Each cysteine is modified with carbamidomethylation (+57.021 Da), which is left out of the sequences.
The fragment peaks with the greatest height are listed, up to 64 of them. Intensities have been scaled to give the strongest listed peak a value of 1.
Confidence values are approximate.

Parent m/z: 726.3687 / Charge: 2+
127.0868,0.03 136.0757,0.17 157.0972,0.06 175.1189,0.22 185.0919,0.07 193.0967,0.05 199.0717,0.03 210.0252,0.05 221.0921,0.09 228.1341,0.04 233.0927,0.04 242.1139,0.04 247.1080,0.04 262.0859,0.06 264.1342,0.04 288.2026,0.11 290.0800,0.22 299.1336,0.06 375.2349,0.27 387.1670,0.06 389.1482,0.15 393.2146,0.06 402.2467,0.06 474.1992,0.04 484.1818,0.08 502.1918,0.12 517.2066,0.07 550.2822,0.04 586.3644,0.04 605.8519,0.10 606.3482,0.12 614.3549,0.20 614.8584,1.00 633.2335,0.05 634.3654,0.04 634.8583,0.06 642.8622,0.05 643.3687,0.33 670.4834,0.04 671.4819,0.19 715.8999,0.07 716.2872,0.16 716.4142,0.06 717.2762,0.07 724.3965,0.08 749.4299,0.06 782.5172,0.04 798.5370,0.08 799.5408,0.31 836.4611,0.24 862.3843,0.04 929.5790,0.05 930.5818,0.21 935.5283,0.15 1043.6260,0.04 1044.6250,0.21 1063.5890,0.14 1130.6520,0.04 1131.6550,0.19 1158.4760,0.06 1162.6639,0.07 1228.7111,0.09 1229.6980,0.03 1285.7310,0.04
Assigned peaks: 175.1189 y1; 402.2467 y4; 586.3644 y6; 749.4299 y7; 836.4611 y8; 935.5283 y9; 1063.5890 y10; 1162.6639 y11; 290.0800 b2; 389.1482 b3; 517.2066 b4; 262.0859 a2; 228.1341 int GVA; 136.0757 immonium Y
Best hit: CEVQVSYAIGVAR (99%)
Elemental formula: C62H102N18O20S; Theoretical neutral mass: 1450.7238 Da; Precursor error: -0.7 ppm; Explained intensity: 24%; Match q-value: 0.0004; Protein: S-adenosylmethionine synthase (metK, P72871); Position in protein: 322-334; Protein's organism: Synechocystis sp.

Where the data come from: The sample was obtained from Synechocystis sp. PCC 6803 substr. GT-S. For digestion, trypsin was used. Note that the instrument was Q Exactive HF.